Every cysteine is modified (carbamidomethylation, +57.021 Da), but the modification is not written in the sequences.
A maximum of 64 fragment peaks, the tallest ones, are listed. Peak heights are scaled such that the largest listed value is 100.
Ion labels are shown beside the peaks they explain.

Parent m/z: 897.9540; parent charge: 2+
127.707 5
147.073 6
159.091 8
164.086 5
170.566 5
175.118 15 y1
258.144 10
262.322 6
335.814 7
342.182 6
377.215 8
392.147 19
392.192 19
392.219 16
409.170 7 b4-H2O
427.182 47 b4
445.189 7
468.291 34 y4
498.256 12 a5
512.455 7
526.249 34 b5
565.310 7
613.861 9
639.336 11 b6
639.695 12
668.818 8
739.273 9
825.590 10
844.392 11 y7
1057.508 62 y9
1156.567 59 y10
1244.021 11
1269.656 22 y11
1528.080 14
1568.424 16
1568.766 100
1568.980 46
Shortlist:
1. (pyro)-QLSDVLVNVECSPPVR: 90%
Molecular formula: C77H127N21O26S
Calculated monoisotopic mass: 1793.8982 Da
Error: -2.6 ppm
Share of listed intensity explained: 45%
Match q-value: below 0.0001
From protein: Putative importin beta-1 (G4VHN1)
Residues: 43-58
Neutral mass: 1793.893 Da
Residues whose order the peaks leave open: Q1-D4, N8-V9, E10-S12, P13-V15

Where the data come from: Sample: Schistosoma mansoni. Experimental condition: material: esophageal fragment of adult worm; time: adult, 45 days after mouse infection. Cleaved with trypsin. Spectra were acquired on Q Exactive HF.